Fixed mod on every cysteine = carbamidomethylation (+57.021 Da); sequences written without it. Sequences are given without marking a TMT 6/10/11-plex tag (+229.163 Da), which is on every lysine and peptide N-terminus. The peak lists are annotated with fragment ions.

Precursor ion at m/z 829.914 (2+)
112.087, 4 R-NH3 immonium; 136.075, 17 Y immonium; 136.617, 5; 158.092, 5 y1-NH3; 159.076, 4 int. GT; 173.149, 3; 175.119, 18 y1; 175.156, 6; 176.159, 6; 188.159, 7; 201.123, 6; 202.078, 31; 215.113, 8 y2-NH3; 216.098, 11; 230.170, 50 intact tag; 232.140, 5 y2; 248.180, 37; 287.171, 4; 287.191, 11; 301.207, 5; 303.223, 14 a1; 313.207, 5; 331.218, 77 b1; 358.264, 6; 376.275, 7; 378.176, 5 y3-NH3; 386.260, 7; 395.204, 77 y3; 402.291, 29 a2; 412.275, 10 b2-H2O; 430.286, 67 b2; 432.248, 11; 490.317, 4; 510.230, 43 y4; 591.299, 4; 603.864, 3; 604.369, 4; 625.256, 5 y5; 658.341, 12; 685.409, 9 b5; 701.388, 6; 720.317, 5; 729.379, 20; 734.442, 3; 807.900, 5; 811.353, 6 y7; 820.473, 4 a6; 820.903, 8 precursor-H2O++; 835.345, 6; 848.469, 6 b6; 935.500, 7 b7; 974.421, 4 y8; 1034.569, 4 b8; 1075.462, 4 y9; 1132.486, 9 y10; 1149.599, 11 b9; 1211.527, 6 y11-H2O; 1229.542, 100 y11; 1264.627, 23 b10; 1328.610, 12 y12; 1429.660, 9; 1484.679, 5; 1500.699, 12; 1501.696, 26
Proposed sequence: TVPGTYSVDDYGR
Estimated probability: 0.99
Modifications: only the fixed ones; Theoretical neutral mass: 1657.8151 Da; Matched intensity: 69%; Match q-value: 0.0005

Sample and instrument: This sample is of Chryseobacterium sp. P567 origin. Digestion: trypsin. The instrument in this experiment was Orbitrap Exploris 480; ions were fragmented by HCD.